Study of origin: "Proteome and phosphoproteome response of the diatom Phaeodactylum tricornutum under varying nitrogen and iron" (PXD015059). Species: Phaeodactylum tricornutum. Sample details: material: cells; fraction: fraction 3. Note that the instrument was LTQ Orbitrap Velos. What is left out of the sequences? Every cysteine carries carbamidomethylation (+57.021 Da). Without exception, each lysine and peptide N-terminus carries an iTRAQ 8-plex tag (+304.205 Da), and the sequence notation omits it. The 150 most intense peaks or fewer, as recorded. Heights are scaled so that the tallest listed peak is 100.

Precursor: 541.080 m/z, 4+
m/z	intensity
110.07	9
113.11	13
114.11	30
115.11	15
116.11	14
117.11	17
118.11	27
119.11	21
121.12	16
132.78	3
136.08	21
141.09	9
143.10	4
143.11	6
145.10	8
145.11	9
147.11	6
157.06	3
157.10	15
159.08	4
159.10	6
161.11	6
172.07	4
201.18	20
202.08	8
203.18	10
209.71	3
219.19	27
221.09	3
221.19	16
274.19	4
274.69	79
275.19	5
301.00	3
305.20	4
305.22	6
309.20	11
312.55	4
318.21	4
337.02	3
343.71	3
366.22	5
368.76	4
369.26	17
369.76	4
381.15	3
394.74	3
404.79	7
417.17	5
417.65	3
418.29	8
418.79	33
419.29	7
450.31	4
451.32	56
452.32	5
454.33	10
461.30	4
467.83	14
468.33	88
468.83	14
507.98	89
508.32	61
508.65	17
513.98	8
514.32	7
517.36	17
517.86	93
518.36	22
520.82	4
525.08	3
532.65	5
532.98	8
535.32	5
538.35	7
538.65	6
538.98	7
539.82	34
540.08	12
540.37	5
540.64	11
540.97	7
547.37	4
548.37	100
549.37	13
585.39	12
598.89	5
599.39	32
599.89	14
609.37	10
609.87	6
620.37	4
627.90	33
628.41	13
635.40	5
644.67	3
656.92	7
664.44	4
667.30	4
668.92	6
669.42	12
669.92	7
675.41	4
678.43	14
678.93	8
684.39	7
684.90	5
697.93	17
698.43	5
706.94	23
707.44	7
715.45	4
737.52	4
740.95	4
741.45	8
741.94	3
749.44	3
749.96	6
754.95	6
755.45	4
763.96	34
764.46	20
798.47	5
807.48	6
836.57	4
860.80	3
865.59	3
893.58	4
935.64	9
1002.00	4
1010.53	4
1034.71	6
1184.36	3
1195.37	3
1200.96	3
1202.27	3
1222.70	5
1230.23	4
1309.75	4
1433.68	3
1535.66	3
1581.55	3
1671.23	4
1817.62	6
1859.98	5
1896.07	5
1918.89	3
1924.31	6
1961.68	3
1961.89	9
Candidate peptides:
#1 KVVVYGTGNSPK, probability 0.99
Calculated monoisotopic mass: 2160.3035 Da
Bond coverage: 11 of 11
Precursor neutral mass: 2160.291 Da
Stretches of unproven order: none
Matched peaks:
tag reporter 113.11
tag reporter 114.11
tag reporter 115.11
tag reporter 116.11
tag reporter 117.11
tag reporter 118.11
tag reporter 119.11
tag reporter 121.12
immonium Y 136.08
internal GT 159.08
internal GN 172.07
internal NS 202.08
internal YG 221.09
y2^2 274.69
y2^2 M+1 275.19
tag ion 305.22
y3-H2O^2 309.20
y3^2 318.21
y4-H2O^2 366.22
b1^2 369.26
b1^2 M+1 369.76
b2^2 418.79
b2^2 M+1 419.29
y1 451.32
y1 M+1 452.32
b3^2 468.33
b3^2 M+1 468.83
b4^2 517.86
b4^2 M+1 518.36
y2 548.37
y2 M+1 549.37
b5^2 599.39
b5^2 M+1 599.89
b6^2 627.90
b6^2 M+1 628.41
y3 635.40
b7-H2O^2 669.42
b7-H2O^2 M+1 669.92
b7^2 678.43
b7^2 M+1 678.93
b8-H2O^2 697.93
b8-H2O^2 M+1 698.43
b8^2 706.94
b8^2 M+1 707.44
y4 749.44
b9-H2O^2 754.95
b9-H2O^2 M+1 755.45
b9^2 763.96
b9^2 M+1 764.46
b10-H2O^2 798.47
b10^2 807.48
b2 836.57
b3 935.64
b4 1034.71